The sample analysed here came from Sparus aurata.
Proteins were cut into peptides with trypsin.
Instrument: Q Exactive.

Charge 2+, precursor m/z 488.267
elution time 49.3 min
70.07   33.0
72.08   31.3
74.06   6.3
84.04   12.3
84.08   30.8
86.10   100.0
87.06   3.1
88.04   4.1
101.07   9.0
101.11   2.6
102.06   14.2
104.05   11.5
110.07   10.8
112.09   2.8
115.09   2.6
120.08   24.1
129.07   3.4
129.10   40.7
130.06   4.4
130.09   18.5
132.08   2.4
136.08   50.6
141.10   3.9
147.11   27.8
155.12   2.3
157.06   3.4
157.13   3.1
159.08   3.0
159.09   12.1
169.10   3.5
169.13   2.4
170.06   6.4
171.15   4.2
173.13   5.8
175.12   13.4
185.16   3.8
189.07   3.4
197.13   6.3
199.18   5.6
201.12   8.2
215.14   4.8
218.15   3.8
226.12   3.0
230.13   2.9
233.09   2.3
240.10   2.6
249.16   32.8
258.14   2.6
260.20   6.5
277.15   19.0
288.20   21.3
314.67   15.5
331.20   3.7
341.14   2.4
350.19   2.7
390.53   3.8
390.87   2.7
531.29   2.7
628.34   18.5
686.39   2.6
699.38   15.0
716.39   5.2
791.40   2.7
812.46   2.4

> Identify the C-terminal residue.
R = arginine.

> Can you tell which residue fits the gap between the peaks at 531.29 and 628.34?
The step is 97.05; proline (P) has residue mass 97.05 and matches it.

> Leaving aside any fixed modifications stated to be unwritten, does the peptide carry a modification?
No modification to report.

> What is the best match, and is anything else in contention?
YLAPQDLR 99%

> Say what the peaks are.
70.07 = imm(P); 84.04 = imm(Q-17); 86.10 = imm(L/I); 88.04 = imm(D); 101.07 = imm(Q); 112.09 = imm(R-17); 136.08 = imm(Y); 141.10 = internal-AP-28; 169.10 = internal-AP; 175.12 = y1; 226.12 = internal-PQ; 249.16 = a2; 277.15 = b2; 288.20 = y2; 314.67 = y5(2+); 341.14 = internal-PQD; 350.19 = y6(2+); 531.29 = y4; 628.34 = y5; 699.38 = y6; 812.46 = y7

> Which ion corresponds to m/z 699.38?
The peak at m/z 699.38 comes from y6, that is, the last 6 residues (APQDLR), charge 1+.

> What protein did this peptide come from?
Ankyrin 3 (ANK3, A0A671XW42), residues 777 to 784.

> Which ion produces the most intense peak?
The m/z 86.10 peak is imm(L/I), meaning the immonium ion of leucine or isoleucine.